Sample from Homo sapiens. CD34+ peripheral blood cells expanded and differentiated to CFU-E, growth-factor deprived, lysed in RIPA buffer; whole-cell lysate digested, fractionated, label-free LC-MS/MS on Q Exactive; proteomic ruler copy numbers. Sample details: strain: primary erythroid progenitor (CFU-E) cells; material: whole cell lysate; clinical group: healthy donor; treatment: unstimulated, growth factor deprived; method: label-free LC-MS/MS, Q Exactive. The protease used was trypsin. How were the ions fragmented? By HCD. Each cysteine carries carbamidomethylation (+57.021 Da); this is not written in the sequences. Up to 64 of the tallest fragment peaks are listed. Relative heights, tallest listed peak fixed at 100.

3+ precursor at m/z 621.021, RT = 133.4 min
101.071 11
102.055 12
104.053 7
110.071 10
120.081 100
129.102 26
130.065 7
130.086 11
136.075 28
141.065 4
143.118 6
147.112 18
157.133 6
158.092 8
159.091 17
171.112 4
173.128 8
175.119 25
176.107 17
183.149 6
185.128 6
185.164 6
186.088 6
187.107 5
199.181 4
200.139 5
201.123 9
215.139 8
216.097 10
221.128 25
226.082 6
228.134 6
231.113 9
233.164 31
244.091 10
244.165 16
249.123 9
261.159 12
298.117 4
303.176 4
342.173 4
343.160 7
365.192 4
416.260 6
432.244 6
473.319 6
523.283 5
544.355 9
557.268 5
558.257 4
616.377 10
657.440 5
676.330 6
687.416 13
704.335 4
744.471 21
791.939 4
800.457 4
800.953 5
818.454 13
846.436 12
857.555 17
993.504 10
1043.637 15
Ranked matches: {"IFNTNNLWISLAAVKR with an M+1 precursor": "90%"}
Modifications: none; Calculated monoisotopic mass: 1859.0418 Da; Protein match: UTP--glucose-1-phosphate uridylyltransferase (UGP2, Q16851); Protein's organism: Homo sapiens; Neutral mass: 1860.041 Da (M+1 peak); Order taken from the database: I1-F2, N3-N6, A13-K15
Annotated peaks: {"imm(F)": 120.081, "y1-NH3": 158.092, "imm(W)": 159.091, "y1": 175.119, "a2": 233.164, "b2": 261.159, "y4": 473.319, "y5": 544.355, "y6": 657.440, "b6": 704.335, "y7": 744.471, "y14-NH3 2+": 791.939, "y14 2+": 800.457, "y14 2+ iso1": 800.953, "y8": 857.555, "y9": 1043.637}